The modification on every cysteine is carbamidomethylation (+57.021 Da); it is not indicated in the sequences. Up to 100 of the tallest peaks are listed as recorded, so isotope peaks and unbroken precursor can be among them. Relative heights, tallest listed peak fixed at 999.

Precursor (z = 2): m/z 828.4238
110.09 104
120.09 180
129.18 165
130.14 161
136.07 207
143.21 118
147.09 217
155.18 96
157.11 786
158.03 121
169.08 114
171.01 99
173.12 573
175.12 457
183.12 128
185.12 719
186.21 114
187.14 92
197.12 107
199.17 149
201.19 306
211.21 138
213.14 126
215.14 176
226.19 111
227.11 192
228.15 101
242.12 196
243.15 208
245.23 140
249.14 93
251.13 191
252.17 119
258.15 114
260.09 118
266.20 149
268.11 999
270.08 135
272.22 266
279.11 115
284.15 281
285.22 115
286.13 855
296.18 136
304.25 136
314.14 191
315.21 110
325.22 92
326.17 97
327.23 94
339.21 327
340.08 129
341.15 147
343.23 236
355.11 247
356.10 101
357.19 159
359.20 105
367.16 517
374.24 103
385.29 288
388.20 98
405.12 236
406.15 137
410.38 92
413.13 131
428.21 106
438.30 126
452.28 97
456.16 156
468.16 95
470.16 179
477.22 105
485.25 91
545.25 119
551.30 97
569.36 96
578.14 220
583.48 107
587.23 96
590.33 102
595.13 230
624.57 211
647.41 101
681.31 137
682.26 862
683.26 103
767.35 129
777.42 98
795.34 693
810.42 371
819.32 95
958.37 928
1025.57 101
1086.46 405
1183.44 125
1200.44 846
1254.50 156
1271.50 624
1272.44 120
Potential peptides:
1) AITVANQYISW(kyn)TER (prob. 0.90)
Calculated monoisotopic mass: 1654.8315 Da
Cleavages seen: 12 of 13
Source protein: Uncharacterized protein (SPN3US_0054, G5DEE7)
Protein positions: 378-391
Observed mass: 1654.833 Da
Matched peaks: 175.12: y1+ +R, 304.25: y2+ +E, 405.12: y3+ +T, 595.13: y4+ +W(kyn), 682.26: y5+ +S, 795.34: y6+ +I, 958.37: y7+ +Y, 1086.46: y8+ +Q, 1200.44: y9+ +N, 1271.50: y10+ +A, 185.12: b2+ +AI, 286.13: b3+ +T, 385.29: b4+ +V, 456.16: b5+ +A, 1183.44: y9-NH3+, 1254.50: y10-NH3+, 268.11: b3-H2O+, 367.16: b4-H2O+, 438.30: b5-H2O+, 681.31: b7-NH3+, 157.11: a2+, 258.15: a3+, 357.19: a4+, 428.21: a5+, 819.32: prec-H2O++, 136.07: immonium Y, 683.26: y5+ iso1, 1272.44: y10+ iso1

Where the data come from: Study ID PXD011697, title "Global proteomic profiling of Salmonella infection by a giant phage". The sample was obtained from Salmonella phage SPN3US. The sample: material: cells; medium: M9CA medium with glucose. The sample was digested using trypsin. The experiment used Orbitrap Fusion Lumos as its mass spectrometer. Fragments were measured at unit resolution, so match them within 0.5 m/z.